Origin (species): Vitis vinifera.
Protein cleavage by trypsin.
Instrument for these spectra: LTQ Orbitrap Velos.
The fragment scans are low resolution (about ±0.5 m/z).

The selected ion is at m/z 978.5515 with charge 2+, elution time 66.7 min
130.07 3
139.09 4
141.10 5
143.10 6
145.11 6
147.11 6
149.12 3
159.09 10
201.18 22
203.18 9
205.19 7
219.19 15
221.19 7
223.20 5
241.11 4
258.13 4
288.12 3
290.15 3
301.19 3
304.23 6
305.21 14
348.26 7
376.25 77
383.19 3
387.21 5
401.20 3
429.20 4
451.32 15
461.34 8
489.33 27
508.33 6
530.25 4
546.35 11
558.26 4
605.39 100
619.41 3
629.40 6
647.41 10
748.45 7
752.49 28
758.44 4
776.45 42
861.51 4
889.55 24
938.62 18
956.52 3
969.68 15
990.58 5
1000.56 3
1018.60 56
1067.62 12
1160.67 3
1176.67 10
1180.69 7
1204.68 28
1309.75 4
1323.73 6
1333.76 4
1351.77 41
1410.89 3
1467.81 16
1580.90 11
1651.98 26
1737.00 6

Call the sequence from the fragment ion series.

The precursor sits at m/z 978.5515 with charge 2+, so the neutral mass is 1955.088 Da.

The y series is read from the C-terminus and starts from water plus a proton (19.018):
y1 451.32: +432.30 = K(+304.21)
y2 508.33: +57.01 = G
y3 605.39: +97.06 = P
y4 752.49: +147.10 = F
y5 938.62: +186.13 = W
y6 1067.62: +129.00 = E
y7 1180.69: +113.07 = L/I
y8 1309.75: +129.06 = E
y9 1410.89: +101.14 = T
y10 1467.81: +56.92 = G
y11 1580.90: +113.09 = L/I
Difference between MH+ and the last y ion: 375.20 = A with the terminal +304.21

Stepping through the b ions from the N-terminus, beginning from a proton (1.007):
b1 376.25: +375.24 = A with the terminal +304.21
b2 489.33: +113.08 = L/I
b3 546.35: +57.02 = G
b4 647.41: +101.06 = T
b5 776.45: +129.04 = E
b6 889.55: +113.10 = L/I
b7 1018.60: +129.05 = E
b8 1204.68: +186.08 = W
b9 1351.77: +147.09 = F
Interval from the last b ion to the full peptide (MH+ less H2O): 586.32 = residues not identified by this step

The matched sequence, [+304.2054]-AIGTEIEWFPGK[+304.2054], has a theoretical mass of 1955.098 Da. Telling L from I takes more than these masses.

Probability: 99%
Interpreted peaks: 451.32 y1; 508.33 y2; 605.39 y3; 752.49 y4; 938.62 y5; 1067.62 y6; 1180.69 y7; 1309.75 y8; 1410.89 y9; 1467.81 y10; 1580.90 y11; 376.25 b1; 489.33 b2; 546.35 b3; 647.41 b4; 776.45 b5; 889.55 b6; 1018.60 b7; 1204.68 b8; 1351.77 b9; 629.40 b4-H2O; 758.44 b5-H2O; 1000.56 b7-H2O; 1333.76 b9-H2O; 348.26 a1; 461.34 a2; 619.41 a4; 748.45 a5; 861.51 a6; 990.58 a7; 1176.67 a8; 1323.73 a9; 969.68 prec-H2O^2; 159.09 W immonium